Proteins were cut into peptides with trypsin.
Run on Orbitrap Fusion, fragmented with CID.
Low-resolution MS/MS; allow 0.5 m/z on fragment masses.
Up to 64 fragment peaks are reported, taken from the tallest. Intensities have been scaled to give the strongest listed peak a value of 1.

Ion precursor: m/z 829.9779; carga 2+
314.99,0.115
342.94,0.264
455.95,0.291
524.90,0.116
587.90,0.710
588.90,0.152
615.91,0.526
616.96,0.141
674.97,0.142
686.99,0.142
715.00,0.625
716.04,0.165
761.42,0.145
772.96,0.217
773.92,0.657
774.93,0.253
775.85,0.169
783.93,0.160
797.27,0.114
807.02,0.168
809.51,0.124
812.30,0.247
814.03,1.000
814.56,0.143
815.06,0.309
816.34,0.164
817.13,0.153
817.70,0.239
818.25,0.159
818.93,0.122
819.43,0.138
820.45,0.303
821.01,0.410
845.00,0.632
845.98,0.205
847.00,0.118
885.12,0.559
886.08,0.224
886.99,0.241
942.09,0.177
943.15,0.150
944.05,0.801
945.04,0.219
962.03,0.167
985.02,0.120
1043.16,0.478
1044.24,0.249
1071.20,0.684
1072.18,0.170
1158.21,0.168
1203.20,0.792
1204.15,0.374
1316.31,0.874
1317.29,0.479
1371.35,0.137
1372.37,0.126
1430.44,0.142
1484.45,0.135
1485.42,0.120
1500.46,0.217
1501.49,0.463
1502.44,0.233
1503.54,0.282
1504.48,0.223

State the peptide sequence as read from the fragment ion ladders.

The precursor has m/z 829.9779 and charge 2+, which gives a neutral mass of 1657.941 Da.

Beginning at water plus a proton (19.018), read the y ions from the C-terminus:
y 587.90: +568.88 = a gap of unknown composition
y 773.92: +186.02 = maybe W, or A + D, or E + G, or S + V; order not shown
y 845.00: +71.08 = A
y 944.05: +99.05 = V
y 1043.16: +99.11 = V
y 1203.20: +160.04 = C(+57.02)
y 1316.31: +113.11 = L/I
Last y ion to whole peptide (MH+): 342.64 = L/I with the terminal +229.16

b-ion series, N-terminus onward, starting at 1.007 (a proton):
b1 342.94: +341.93 = L/I with the terminal +229.16
b2 455.95: +113.01 = L/I
b3 615.91: +159.96 = C(+57.02)
b4 715.00: +99.09 = V
b5 814.03: +99.03 = V
b6 885.12: +71.09 = A
b7 942.09: +56.97 = G
b8 1071.20: +129.11 = E
b9 1158.21: +87.01 = S
b11 1371.35: +213.14 = maybe G + R, or N + V; order not shown
b12 1484.45: +113.10 = L/I
MH+ minus water minus the last b ion: 156.49 = R

Reading, N- to C-terminus: (tmt)-LLC(cam)VVAGES(213.14 Da)LR (unresolved stretches are given as masses). L = Leu or Ile.

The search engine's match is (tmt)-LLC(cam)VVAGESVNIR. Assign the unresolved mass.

213.14 Da is VN, whose residues add up to 213.111.
Peptide mass: 1657.939 Da (calculated).

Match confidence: very strong, 99%
Peak annotations:
- a1, 314.99
- b1, 342.94
- b2, 455.95
- y5, 587.90
- y5 13C, 588.90
- b3, 615.91
- b3 13C, 616.96
- a4, 686.99
- b4, 715.00
- b4 13C, 716.04
- y7, 773.92
- y7 13C, 774.93
- b5, 814.03
- precursor-H2O++, 821.01
- y8, 845.00
- y8 13C, 845.98
- b6, 885.12
- b6 13C, 886.08
- b7, 942.09
- y9, 944.05
- y9 13C, 945.04
- y10, 1043.16
- y10 13C, 1044.24
- b8, 1071.20
- b8 13C, 1072.18
- b9, 1158.21
- y11, 1203.20
- y11 13C, 1204.15
- y12, 1316.31
- y12 13C, 1317.29
- b11, 1371.35
- b11 13C, 1372.37
- b12, 1484.45
- b12 13C, 1485.42